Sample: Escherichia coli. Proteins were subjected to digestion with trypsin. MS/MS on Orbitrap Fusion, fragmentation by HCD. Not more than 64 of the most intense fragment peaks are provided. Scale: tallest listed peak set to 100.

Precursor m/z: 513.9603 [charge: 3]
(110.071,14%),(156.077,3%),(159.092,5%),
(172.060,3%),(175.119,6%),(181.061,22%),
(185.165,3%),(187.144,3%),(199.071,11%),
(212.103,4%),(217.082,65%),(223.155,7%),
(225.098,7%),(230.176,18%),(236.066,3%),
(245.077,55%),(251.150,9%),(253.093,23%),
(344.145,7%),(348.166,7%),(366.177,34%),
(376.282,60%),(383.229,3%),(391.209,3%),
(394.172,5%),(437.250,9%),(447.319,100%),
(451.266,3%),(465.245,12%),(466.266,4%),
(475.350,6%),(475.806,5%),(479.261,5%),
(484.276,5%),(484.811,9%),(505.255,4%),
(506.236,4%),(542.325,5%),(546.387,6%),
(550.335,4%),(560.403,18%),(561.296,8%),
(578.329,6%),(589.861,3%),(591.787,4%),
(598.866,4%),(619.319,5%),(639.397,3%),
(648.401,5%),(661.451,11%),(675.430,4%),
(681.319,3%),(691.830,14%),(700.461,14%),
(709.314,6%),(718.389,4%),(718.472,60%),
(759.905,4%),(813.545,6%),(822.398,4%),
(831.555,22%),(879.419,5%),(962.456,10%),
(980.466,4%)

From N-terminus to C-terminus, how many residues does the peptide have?
12 residues long.

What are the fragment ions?
376.282 y1; 447.319 y2; 560.403 y3; 661.451 y4; 718.472 y5; 831.555 y6; 484.811 y7 2+; 542.325 y8 2+; 598.866 y9 2+; 648.401 y10 2+; 245.077 b2; 344.145 b3; 709.314 b6; 822.398 b7; 879.419 b8; 980.466 b9; 700.461 y5-H2O; 813.545 y6-H2O; 475.806 y7-H2O 2+; 589.861 y9-H2O 2+; 639.397 y10-H2O 2+; 962.456 b9-H2O; 217.082 a2; 681.319 a6; 223.155 int HL-CO; 225.098 int DH-CO; 251.150 int HL; 253.093 int DH; 366.177 int IDH; 465.245 int VIDH; 479.261 int IDHL; 110.071 immonium H

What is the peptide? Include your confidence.
DEVIDHLGTIAK(tmt)
Match confidence: 99%

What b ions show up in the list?
b2, b3, b6, b7, b8 and b9.

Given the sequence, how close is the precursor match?
By calculation the m/z is 513.9575, which means an error of +5.4 ppm.

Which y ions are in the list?
y1, y2, y3, y4, y5, y6, y7, y8, y9 and y10.

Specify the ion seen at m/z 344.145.
Identity of m/z 344.145: b3 - the first 3 residues (DEV), charge 1+.